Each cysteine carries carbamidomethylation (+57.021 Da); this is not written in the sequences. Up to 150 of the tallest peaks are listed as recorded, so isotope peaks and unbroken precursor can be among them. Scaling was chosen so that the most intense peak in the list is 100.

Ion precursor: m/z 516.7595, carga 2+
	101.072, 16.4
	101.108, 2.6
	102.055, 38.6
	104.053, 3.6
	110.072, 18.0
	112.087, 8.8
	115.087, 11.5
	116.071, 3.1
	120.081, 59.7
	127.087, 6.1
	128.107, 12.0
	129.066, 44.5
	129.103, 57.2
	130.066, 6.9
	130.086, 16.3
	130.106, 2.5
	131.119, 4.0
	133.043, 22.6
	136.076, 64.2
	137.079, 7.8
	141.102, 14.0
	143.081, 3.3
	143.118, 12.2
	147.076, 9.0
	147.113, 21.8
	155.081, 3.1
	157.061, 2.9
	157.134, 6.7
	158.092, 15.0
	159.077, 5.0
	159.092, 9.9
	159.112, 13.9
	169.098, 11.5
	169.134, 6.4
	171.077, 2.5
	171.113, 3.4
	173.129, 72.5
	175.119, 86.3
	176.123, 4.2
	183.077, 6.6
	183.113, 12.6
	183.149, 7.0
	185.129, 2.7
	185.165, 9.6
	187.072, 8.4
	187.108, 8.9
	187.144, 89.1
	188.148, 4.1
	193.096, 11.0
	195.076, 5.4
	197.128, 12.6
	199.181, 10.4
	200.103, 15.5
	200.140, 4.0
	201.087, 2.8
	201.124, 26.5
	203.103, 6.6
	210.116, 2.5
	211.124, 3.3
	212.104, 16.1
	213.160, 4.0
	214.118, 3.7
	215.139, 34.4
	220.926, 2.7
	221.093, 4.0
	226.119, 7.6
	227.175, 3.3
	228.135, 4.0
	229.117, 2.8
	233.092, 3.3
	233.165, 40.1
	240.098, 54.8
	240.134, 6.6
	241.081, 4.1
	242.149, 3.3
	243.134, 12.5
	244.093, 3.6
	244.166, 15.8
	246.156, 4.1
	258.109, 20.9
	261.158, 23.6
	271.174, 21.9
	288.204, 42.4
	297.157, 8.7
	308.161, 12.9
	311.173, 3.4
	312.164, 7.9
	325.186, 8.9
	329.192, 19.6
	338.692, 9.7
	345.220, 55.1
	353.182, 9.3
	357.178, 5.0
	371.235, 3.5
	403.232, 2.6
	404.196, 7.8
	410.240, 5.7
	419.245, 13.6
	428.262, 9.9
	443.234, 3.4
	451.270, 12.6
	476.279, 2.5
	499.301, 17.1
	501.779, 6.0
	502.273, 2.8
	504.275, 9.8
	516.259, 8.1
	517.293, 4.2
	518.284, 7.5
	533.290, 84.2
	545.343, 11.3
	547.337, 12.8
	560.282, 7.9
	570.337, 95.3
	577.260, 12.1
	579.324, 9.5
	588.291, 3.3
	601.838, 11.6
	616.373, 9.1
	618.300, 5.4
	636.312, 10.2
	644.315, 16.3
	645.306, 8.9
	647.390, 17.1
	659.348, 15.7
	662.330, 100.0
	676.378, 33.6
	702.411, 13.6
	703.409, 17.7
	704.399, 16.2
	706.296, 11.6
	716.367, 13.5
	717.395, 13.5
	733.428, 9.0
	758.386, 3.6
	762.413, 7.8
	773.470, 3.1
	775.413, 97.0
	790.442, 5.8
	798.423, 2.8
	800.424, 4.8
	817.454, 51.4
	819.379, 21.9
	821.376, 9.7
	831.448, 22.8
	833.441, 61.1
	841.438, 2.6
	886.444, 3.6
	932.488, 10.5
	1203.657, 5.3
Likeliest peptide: EQIENMIR [high, 99%]
Modified residues: none; Calculated monoisotopic mass: 1031.5070 Da; Precursor mass error: -2.5 ppm; Cleavages seen: 6 of 7; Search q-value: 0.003; Organism: Trypanosoma brucei; Order not fixed by the main ion series: E1-Q2
Fragment ions: 101.072 imm(Q), 102.055 a1, 104.053 imm(M), 112.087 imm(R-NH3), 158.092 y1-NH3, 175.119 y1, 176.123 y1 13C, 240.098 b2-H2O, 241.081 b2-NH3, 258.109 b2, 271.174 y2-NH3, 288.204 y2, 353.182 b3-H2O, 357.178 int IEN, 419.245 y3, 443.234 y7-H2O(2+), 533.290 y4, 644.315 y5-H2O, 645.306 y5-NH3, 662.330 y5, 758.386 y6-NH3, 775.413 y6, 886.444 y7-NH3

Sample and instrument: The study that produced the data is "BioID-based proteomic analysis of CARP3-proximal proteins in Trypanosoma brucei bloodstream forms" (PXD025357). The sample under study is from Trypanosoma brucei. Conditions of this sample: material: cells; time: bloodstream form. Proteins were digested with trypsin. Measured on Q Exactive. Where isotope peaks gave a fragment's charge, it was converted to its singly charged m/z.